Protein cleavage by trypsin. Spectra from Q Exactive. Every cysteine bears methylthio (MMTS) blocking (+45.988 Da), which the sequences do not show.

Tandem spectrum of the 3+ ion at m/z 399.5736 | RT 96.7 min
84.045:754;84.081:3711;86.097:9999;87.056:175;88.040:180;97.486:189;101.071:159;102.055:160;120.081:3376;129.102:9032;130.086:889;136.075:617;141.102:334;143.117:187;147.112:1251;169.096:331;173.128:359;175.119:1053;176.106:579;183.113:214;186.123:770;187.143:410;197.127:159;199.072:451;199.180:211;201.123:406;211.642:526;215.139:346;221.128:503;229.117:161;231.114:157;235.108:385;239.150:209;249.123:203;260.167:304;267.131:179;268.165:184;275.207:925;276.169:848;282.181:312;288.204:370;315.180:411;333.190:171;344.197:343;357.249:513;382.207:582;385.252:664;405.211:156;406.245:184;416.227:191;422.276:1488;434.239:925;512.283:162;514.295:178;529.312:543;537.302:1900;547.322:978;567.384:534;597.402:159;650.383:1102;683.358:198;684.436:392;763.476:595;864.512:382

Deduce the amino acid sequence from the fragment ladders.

A neutral mass of 1195.699 Da follows from the precursor at m/z 399.5736 with charge 3+.

Take water plus a proton (19.018) as the start and read the y series from the C-terminus:
y1 147.112: +128.094 = K
y2 275.207: +128.095 = K
y3 422.276: +147.069 = F
y4 537.302: +115.026 = D
y5 650.383: +113.081 = L/I
y6 763.476: +113.093 = L/I
y7 864.512: +101.036 = T
From the end of the y ladder to the whole peptide (MH+): 332.19 = an unread stretch

b series, reading in from the N-terminus, initial value a proton (1.007):
b2 186.123: +185.116 = a gap, perhaps G + K
b3 333.190: +147.067 = F
b4 434.239: +101.049 = T
b5 547.322: +113.083 = L/I

Putting the steps together: [gap 185.116]FTLLDFKK. This is not a full sequence. L stands for leucine or isoleucine, which have the same mass.

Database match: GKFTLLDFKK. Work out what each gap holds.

The gap of 185.116 is GK, calculated 185.116.
Whole peptide: calculated 1195.696 Da, measured 1195.699.

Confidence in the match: 99%
Interpreted peaks:
y1 147.112
y2 275.207
y3 422.276
y3 2+ 211.642
y4 537.302
y5 650.383
y6 763.476
y7 864.512
b2 186.123
b3 333.190
b4 434.239
b5 547.322
y1-H2O 129.102
y1-NH3 130.086
b2-NH3 169.096
b3-H2O 315.180
b4-H2O 416.227
b5-H2O 529.312
a4 406.245
TL-CO internal 187.143
TL-H2O internal 197.127
LD-CO internal 201.123
TL internal 215.139
FT-CO internal 221.128
LD internal 229.117
FT-H2O internal 231.114
FT internal 249.123
KF internal 276.169
imm K-NH3 84.081
imm L/I 86.097
imm D 88.040
imm F 120.081